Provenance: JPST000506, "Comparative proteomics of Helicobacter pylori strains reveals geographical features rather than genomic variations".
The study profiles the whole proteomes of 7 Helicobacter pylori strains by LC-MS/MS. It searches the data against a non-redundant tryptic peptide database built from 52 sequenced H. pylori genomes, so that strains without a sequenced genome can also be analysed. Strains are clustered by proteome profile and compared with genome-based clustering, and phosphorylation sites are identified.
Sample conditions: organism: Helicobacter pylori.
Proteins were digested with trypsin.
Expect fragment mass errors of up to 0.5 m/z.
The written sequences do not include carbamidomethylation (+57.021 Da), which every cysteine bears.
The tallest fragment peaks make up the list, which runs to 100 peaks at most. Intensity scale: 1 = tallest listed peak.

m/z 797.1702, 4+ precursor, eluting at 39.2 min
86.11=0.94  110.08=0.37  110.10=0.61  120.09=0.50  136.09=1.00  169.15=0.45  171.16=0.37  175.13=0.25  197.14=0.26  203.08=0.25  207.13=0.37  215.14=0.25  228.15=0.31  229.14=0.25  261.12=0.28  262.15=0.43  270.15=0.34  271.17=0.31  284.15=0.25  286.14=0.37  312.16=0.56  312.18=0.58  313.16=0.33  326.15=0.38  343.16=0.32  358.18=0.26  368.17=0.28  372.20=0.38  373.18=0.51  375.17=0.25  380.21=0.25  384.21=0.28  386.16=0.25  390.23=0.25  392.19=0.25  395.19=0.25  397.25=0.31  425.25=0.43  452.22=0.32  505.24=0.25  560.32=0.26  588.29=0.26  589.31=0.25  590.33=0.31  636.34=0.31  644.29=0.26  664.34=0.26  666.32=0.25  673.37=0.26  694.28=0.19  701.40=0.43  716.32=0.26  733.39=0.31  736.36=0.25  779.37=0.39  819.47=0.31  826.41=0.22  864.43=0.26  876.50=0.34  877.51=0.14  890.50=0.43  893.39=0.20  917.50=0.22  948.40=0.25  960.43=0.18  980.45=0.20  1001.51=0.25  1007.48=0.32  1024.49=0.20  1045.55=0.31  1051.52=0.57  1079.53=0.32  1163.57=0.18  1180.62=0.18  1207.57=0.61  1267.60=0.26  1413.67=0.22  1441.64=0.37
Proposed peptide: IGLISSQTNNGAMNGIGVQVGYKQFFGEKK [90%]
Molecular formula: C141H225N39O43S
Monoisotopic mass: 3184.6339 Da
Mass error: +5.6 ppm
Backbone bonds with an ion: 6 of 29
From protein: Membrane protein (AA977_00065, A0A1A9HCY3)
Residues: 490-519
Organism: Helicobacter pylori
Precursor neutral mass: 3184.652 Da
Residues whose order the peaks leave open: I1-G2, S5-N10, A12-N14, G15-K30
Labelled peaks:
86.11  L/I immonium
120.09  F immonium
136.09  Y immonium
171.16  b2
284.15  b3
386.16  y3-18
397.25  b4
701.40  y19^3 or b14^2
864.43  y15^2 or b18^2
893.39  y16^2
1051.52  y19^2
1079.53  y20^2